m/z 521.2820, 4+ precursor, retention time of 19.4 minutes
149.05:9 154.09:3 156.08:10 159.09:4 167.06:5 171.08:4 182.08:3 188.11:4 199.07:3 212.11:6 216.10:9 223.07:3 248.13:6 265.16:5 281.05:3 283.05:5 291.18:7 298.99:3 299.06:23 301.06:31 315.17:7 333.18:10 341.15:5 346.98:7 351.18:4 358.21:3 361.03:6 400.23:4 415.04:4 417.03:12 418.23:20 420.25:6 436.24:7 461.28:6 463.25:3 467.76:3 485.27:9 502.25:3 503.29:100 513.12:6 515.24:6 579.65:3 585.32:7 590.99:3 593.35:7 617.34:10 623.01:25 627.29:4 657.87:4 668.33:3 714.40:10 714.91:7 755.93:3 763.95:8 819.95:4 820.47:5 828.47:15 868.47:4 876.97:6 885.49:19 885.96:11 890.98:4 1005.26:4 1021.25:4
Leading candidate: TNPNEVLEKRNKIREQN, probability 90%
Precursor error: +0.5 ppm | Bond coverage: 7 of 16 | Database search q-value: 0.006 | Protein match: Gamma-adducin (ADD3, Q9UEY8) | Taxon: Homo sapiens
Fragment matches:
- 188.11: a2
- 199.07: b2-NH3
- 216.10: b2
- 593.35: y9²⁺
- 623.01: y15³⁺
- 657.87: y10²⁺
- 714.40: y11²⁺
- 763.95: y12²⁺
- 819.95: y13-NH3²⁺
- 828.47: y13²⁺
- 876.97: y14-NH3²⁺
- 885.49: y14²⁺

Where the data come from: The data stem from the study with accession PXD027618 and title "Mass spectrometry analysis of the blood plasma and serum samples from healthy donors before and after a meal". Sampled organism(s): Homo sapiens. Recorded for this sample: material: blood serum; clinical group: healthy; extract: endogenous peptides (below 10 kDa ultrafiltrate, C18 desalted). Protease: none. The instrument was Q Exactive HF.